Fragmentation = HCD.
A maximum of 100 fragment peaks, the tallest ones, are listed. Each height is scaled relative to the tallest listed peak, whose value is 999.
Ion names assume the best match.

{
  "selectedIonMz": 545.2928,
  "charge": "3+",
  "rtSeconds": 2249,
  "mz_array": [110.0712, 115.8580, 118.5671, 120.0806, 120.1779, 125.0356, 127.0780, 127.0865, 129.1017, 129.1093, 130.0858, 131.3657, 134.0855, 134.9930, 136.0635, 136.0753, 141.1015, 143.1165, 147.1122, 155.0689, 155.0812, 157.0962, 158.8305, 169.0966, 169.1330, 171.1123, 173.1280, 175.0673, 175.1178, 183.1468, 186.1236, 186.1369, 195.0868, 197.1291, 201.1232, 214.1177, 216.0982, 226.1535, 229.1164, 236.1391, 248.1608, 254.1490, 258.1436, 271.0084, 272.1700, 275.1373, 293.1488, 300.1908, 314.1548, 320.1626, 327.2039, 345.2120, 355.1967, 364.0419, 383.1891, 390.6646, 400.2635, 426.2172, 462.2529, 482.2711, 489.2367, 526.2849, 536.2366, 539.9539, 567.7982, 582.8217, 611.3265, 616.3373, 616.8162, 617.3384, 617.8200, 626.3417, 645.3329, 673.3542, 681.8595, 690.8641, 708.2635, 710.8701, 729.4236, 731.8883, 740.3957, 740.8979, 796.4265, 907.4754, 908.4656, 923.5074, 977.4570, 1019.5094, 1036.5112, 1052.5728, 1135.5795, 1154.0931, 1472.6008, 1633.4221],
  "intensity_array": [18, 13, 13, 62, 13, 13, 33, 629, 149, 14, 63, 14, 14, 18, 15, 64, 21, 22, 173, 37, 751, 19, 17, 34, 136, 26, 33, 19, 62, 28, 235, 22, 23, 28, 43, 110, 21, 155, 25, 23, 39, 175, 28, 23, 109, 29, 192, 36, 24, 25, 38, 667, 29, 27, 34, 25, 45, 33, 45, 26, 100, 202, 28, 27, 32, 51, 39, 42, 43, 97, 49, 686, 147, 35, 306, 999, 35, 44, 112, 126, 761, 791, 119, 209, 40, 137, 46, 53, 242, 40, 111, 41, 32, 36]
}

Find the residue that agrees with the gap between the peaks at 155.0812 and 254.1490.
Gap: 99.0678 | Match: valine (V) | Residue mass: 99.0684

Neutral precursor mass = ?
It is 1632.857 Da, since (m/z − 1.00728) × 3 gives that value.

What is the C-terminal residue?
Lysine (K).

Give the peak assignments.
y(1) at 147.1122, y(2) at 248.1608, y(3) at 345.2120, y(5) at 616.3373, y(6) at 729.4236, y(8) at 923.5074, y(8)^2+ at 462.2529, y(9)^2+ at 526.2849, y(10)^2+ at 582.8217, y(11)^2+ at 626.3417, y(12)^2+ at 690.8641, y(13)^2+ at 740.3957, b(2) at 155.0812, b(3) at 254.1490, b(4) at 383.1891, b(12)^2+ at 645.3329, y(1)-18 at 129.1017, y(1)-17 at 130.0858, y(3)-18 at 327.2039, y(11)-18^2+ at 617.3384, y(12)-18^2+ at 681.8595, y(13)-17^2+ at 731.8883, b(3)-18 at 236.1391, a(2) at 127.0865, a(3) at 226.1535, a(4) at 355.1967, int(PV-28) at 169.1330, int(SL-28) at 173.1280, int(GH) at 195.0868, int(PV) at 197.1291, int(SL) at 201.1232, int(VE) at 229.1164, int(LRDP) at 482.2711, immonium H at 110.0712, y(13)^2+ isotope at 740.8979

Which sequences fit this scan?
GPVESLQGHLRDPTK
Chance of being right: 99%

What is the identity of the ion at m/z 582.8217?
The peak at m/z 582.8217 comes from y(10)^2+, that is, the last 10 residues (LQGHLRDPTK), charge 2+.

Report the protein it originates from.
Lethal(2) giant larvae protein homolog 1 (LLGL1, Q15334), residues 196 to 210.